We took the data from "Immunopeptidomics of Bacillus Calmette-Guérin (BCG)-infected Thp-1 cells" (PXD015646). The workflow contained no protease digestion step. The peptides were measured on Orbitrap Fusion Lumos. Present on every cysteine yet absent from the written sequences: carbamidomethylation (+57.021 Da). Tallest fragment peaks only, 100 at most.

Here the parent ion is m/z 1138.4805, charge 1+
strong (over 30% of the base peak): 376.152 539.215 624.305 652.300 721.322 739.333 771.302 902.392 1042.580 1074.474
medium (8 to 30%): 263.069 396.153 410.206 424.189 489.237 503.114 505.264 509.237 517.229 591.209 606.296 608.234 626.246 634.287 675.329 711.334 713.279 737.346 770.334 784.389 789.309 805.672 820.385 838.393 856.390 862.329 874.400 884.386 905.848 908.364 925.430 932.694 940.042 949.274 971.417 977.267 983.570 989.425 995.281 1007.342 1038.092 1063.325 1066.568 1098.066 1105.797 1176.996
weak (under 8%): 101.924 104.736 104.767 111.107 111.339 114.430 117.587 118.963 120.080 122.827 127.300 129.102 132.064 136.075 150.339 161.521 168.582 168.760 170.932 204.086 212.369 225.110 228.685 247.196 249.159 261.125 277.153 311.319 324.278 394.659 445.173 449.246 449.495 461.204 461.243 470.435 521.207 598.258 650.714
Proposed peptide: YLM[Oxidation]DLSYSM
Confidence in the match: secure, 99%
PTMs: oxidation on M3 | Calculated monoisotopic mass: 1137.4722 Da | Mass error: +0.9 ppm | Bonds covered: 7 of 8 | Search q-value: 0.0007 | Neutral mass: 1137.473 Da | Residues whose order the peaks leave open: Y1-L2
Matched peaks: 862.329 (y7); 277.153 (b2); 424.189 (b3); 539.215 (b4); 652.300 (b5); 739.333 (b6); 902.392 (b7); 989.425 (b8); 521.207 (b4-H2O); 634.287 (b5-H2O); 675.329 (b6-CH4SO); 721.322 (b6-H2O); 838.393 (b7-CH4SO); 884.386 (b7-H2O); 925.430 (b8-CH4SO); 971.417 (b8-H2O); 249.159 (a2); 624.305 (a5); 711.334 (a6); 874.400 (a7); 1074.474 (precursor-CH4SO); 376.152 (int LM[Oxidation]D); 489.237 (int LM[Oxidation]DL); 136.075 (immonium Y)